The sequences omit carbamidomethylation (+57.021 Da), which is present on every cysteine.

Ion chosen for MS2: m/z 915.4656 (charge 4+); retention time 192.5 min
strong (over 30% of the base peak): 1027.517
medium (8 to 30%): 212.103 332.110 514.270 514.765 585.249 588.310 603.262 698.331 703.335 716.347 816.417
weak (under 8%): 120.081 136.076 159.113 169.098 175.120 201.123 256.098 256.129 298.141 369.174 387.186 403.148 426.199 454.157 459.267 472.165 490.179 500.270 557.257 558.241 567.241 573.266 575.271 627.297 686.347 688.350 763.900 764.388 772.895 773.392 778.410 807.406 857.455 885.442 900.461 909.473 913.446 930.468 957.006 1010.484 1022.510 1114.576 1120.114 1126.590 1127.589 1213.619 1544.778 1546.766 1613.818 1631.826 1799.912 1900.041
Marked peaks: 175.120 = y1 +R; 459.267 = y4 +GNL; 588.310 = y5 +E; 703.335 = y6 +D; 816.417 = y7 +L; 930.468 = y8 +N; 1027.517 = y9 +P; 514.270 = y9^2+; 1126.590 = y10 +V; 1213.619 = y11 +S; 332.110 = b3 +TDD; 403.148 = b4 +A; 490.179 = b5 +S; 603.262 = b6 +L; 716.347 = b7 +I; 913.446 = y8-NH3; 1010.484 = y9-NH3; 472.165 = b5-H2O; 585.249 = b6-H2O; 698.331 = b7-H2O; 575.271 = a6; 688.350 = a7; 169.098 = int. PA; 201.123 = int. SL; 212.103 = int. PN; 256.129 = int. PAS; 298.141 = int. PAE; 387.186 = int. DASL; 426.199 = int. PAEQ; 573.266 = int. PAEQF; 686.347 = int. PAEQFL; 120.081 = imm. F; 1127.589 = y10 iso1
Sequence: TDDASLIPAEQFLAQHPGPASISVSVPNLDEGNLR
Estimated probability: 90%
PTMs: none | Chemical formula: C159H252N44O55 | Monoisotopic mass: 3657.8275 Da | Mass error: +1.6 ppm | Bond coverage: 14 of 34 | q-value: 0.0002 | Observed mass: 3657.833 Da | Order not fixed by the main ion series: T1-D3, P8-V24, G32-L34

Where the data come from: Protein digestion was performed with trypsin. Spectrometer: Q Exactive.